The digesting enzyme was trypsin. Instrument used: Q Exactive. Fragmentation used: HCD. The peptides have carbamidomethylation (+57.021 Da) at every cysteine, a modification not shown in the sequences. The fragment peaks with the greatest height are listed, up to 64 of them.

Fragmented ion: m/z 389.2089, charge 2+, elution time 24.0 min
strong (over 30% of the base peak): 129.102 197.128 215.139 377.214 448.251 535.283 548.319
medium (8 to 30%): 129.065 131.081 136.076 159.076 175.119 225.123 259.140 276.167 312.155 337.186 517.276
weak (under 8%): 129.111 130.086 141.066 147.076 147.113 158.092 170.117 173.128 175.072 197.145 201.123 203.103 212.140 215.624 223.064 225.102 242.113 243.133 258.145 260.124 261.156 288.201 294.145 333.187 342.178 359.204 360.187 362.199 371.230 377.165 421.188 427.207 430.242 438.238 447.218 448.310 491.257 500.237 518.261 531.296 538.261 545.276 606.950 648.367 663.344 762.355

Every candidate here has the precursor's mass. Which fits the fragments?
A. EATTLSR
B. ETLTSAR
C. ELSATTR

Answer: C

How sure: very high, 99%
Interpreted peaks:
ion	m/z
int(SA-CO)	131.081
int(SA-H2O)	141.066
y1-NH3	158.092
int(SA)	159.076
int(LS-CO)	173.128
y1	175.119
int(LS)	201.123
int(TT)	203.103
a2	215.139
y4-H2O²⁺	215.624
b2-H2O	225.123
int(SAT-H2O)	242.113
b2	243.133
y2-NH3	259.140
int(SAT)	260.124
y2	276.167
b3-H2O	312.155
y3-H2O	359.204
y3-NH3	360.187
y3	377.214
y4-H2O	430.242
y4	448.251
y5-H2O	517.276
y5-NH3	518.261
y5	535.283
y6	648.367